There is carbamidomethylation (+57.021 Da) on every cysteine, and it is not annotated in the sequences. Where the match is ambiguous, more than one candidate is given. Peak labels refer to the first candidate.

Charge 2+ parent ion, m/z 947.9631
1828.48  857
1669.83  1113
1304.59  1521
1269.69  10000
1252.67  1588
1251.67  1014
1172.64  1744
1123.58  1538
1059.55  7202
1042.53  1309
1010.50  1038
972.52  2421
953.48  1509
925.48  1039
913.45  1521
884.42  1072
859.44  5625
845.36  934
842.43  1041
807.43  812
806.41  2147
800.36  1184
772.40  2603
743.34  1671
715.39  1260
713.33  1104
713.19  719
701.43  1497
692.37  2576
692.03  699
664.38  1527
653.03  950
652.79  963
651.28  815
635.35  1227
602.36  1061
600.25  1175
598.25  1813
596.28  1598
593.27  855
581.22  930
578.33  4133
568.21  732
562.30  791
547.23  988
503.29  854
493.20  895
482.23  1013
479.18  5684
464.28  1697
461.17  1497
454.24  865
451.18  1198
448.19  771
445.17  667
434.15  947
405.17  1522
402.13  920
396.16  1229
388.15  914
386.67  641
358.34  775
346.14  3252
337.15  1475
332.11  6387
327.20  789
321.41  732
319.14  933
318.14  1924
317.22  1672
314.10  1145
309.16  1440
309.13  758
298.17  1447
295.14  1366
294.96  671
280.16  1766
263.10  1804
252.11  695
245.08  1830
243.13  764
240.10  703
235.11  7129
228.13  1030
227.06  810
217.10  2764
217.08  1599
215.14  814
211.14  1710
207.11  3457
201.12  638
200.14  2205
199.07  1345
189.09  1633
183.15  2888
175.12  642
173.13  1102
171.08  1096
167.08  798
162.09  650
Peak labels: {"y3+ +GLK": 317.22, "y4+ +F": 464.28, "y5+ +N": 578.33, "y6+ +H": 715.39, "y7+ +G": 772.40, "y8+ +S": 859.44, "y9+ +L": 972.52, "y10+ +S": 1059.55, "y11+ +I": 1172.64, "y12+ +P": 1269.69, "y12++": 635.35, "b2+ +FS": 235.11, "b4+ +ED": 479.18, "y10-NH3+": 1042.53, "y12-H2O+": 1251.67, "y12-NH3+": 1252.67, "b2-H2O+": 217.10, "b3-H2O+": 346.14, "b4-H2O+": 461.17, "a2+": 207.11, "a4+": 451.18, "int(IS-CO)": 173.13, "int(PI-CO)": 183.15, "int(SE-CO)": 189.09, "int(SE-H2O)": 199.07, "int(IS)": 201.12, "int(PI)": 211.14, "int(SE)": 217.08, "int(ED-H2O)": 227.06, "int(ED)": 245.08, "int(HN)": 252.11, "int(DF)": 263.10, "int(PIS-H2O)": 280.16, "int(PIS)": 298.17, "int(GHN)": 309.13, "int(SED-H2O)": 314.10, "int(SED)": 332.11, "int(SGHN)": 396.16}
Peptide call: FSEDFPISLSGHNFGLK
Assignment confidence: almost certain, 99%
Next best: none in contention
PTMs: none; Formula: C88H127N21O26; Precursor error: -7.6 ppm; Species: Flavobacterium johnsoniae; Observed mass: 1893.912 Da; Residues whose order the peaks leave open: F1-S2, E3-D4, G15-K17

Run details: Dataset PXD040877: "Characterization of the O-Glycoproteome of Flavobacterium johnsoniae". The biological source of the sample is Flavobacterium johnsoniae UW101. Cells fractionated into membrane, soluble and culture fluid; SDS-PAGE, 12 gel bands excised, in-gel trypsin digestion; label-free LC-MS/MS on Orbitrap Fusion Lumos. Sample details: strain: UW101; material: soluble fraction; extract: SDS-PAGE gel bands, trypsin digest. Proteins were digested with trypsin. The mass spectrometer used for acquisition was Orbitrap Fusion Lumos.